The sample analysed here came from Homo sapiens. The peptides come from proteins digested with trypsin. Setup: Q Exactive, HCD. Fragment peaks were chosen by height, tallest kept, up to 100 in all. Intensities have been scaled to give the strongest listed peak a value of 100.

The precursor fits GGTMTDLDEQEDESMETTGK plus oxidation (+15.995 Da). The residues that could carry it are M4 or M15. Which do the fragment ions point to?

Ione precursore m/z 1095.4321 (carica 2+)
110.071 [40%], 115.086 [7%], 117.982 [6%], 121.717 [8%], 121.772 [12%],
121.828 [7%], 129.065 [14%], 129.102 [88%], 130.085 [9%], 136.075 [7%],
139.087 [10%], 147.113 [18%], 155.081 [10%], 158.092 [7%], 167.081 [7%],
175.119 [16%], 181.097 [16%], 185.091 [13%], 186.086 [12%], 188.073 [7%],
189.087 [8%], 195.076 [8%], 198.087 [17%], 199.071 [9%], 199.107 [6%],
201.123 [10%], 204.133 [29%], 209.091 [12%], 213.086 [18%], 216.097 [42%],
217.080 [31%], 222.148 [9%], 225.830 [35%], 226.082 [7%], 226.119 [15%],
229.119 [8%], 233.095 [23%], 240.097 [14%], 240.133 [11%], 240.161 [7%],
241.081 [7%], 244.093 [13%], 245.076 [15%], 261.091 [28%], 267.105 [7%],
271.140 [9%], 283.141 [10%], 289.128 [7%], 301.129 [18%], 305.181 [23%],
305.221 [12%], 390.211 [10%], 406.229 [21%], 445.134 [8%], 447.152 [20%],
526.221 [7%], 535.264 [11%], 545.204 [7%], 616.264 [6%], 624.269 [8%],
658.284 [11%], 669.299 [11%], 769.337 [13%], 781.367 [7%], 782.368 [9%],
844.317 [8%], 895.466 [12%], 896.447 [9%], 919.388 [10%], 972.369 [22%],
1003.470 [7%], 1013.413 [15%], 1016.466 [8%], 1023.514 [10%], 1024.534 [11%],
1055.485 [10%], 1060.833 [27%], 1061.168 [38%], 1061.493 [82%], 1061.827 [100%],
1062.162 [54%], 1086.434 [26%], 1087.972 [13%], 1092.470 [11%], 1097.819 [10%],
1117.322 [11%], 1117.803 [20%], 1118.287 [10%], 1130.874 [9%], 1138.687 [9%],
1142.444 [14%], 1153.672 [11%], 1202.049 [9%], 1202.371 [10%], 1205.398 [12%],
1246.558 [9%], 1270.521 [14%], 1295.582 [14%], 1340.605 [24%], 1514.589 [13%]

Agreement with y9 at 1013.413, y10 at 1142.444 and y11 at 1270.521 is found for M15 but not for M4. It sits on M15: GGTMTDLDEQEDESM(+15.99)ETTGK.

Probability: 0.99
Ions assigned: {"129.102": "y1-H2O", "130.085": "y1-NH3", "147.113": "y1", "198.087": "b3-H2O", "204.133": "y2", "216.097": "b3", "305.181": "y3", "406.229": "y4", "535.264": "y5", "545.204": "b6-H2O", "658.284": "b7-H2O", "769.337": "y7", "1013.413": "y9", "1086.434": "prec-H2O++", "1142.444": "y10", "1270.521": "y11", "1514.589": "y13"}